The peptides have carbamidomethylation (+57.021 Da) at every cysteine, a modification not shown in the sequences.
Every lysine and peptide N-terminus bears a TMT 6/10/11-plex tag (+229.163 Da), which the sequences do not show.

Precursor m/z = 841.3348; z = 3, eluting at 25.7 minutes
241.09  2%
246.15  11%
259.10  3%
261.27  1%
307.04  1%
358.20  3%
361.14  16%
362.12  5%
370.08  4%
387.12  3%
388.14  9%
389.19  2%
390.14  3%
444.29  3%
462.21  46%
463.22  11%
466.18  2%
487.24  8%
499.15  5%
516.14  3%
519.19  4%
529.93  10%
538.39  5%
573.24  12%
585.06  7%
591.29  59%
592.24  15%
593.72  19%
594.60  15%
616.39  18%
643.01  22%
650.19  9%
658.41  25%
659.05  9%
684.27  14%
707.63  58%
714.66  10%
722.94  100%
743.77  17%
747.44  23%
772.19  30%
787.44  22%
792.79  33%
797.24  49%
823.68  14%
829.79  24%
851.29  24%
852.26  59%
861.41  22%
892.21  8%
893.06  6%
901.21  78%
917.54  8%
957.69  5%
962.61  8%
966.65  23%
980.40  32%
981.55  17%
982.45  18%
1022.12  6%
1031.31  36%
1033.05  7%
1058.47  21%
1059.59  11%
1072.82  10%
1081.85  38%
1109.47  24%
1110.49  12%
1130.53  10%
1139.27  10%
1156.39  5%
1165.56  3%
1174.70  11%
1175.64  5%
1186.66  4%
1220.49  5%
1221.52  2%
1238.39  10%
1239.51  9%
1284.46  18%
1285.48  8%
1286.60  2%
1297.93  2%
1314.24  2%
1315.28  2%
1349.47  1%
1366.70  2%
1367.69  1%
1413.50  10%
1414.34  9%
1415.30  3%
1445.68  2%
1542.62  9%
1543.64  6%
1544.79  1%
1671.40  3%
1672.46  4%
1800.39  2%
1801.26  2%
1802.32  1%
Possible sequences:
  QEEMNS(ph)QQEEEEMETDAR | 0.99
Mass error: +0.0 ppm
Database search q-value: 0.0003
From protein: Splicing factor 3B subunit 2 (SF3B2, Q13435)
Fragment assignments:
246.15  y2
358.20  b1
361.14  y3
362.12  y3 M+1
444.29  y4-H2O
462.21  y4
463.22  y4 M+1
487.24  b2
529.93  b7-H3PO4^2
573.24  y5-H2O
591.29  y5
592.24  y5 M+1
616.39  b3
658.41  b9-H3PO4^2
684.27  y11^2
707.63  b9^2
722.94  b10-H3PO4^2
747.44  b4
772.19  b10^2
787.44  b11-H3PO4^2
851.29  y7
852.26  b12-H3PO4^2
861.41  b5
901.21  b12^2
917.54  b13-H3PO4^2
966.65  b13^2
980.40  y8
981.55  y8 M+1
1022.12  b14-H2O^2
1031.31  b14^2
1058.47  b7-H3PO4
1059.59  b7-H3PO4 M+1
1081.85  b15^2
1109.47  y9
1110.49  y9 M+1
1139.27  b16^2
1156.39  b7
1165.56  b17-H2O^2
1174.70  b17^2
1186.66  b8-H3PO4
1220.49  y10-H2O
1221.52  y10-H2O M+1
1238.39  y10
1239.51  y10 M+1
1284.46  b8
1285.48  b8 M+1
1413.50  b9
1414.34  b9 M+1
1542.62  b10
1543.64  b10 M+1

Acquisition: Sampled organism(s): Homo sapiens. The sample: strain: ALL-5 primary acute lymphoblastic leukemia cells; material: cells (G1 phase, elutriated); health: acute lymphoblastic leukemia; medium: Iscove's Modified Dulbecco's Medium with supplements; extract: phosphopeptide enriched (TiO2 and Fe-NTA). Digested with trypsin. The mass spectrometer was Orbitrap Fusion Lumos. Expect fragment mass errors of up to 0.5 m/z.